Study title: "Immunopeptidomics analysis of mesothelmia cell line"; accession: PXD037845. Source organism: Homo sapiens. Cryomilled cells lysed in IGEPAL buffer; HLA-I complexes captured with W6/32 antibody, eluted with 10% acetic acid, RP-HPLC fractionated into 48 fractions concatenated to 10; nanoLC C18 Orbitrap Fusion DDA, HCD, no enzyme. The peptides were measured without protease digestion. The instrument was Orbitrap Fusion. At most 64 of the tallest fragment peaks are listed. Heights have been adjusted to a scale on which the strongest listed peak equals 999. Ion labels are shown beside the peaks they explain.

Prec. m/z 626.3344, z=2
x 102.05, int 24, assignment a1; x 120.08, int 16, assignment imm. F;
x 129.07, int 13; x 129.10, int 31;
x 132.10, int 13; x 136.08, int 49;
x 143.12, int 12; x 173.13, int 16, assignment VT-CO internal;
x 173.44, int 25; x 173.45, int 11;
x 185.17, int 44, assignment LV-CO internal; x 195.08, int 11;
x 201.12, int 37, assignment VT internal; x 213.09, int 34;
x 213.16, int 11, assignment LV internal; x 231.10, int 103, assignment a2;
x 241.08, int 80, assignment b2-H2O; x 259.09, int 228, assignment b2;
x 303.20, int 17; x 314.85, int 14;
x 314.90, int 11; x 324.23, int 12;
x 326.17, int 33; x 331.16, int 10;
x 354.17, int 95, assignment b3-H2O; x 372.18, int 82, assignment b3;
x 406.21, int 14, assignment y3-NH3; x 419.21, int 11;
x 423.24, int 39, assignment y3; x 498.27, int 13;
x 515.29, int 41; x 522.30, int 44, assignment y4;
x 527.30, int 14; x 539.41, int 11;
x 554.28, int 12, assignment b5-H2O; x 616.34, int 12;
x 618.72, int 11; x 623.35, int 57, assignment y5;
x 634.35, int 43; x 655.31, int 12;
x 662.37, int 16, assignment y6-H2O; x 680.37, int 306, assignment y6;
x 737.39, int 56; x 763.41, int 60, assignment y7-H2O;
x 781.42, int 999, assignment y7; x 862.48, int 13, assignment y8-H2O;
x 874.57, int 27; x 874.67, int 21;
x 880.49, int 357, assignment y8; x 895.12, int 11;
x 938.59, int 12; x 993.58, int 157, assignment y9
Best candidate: EELVTGTVRTF, probability 99%
Matched intensity: 83%; Cleavages seen: 7 of 10; From protein: Sorting nexin-4 (SNX4, O95219); Observed mass: 1250.654 Da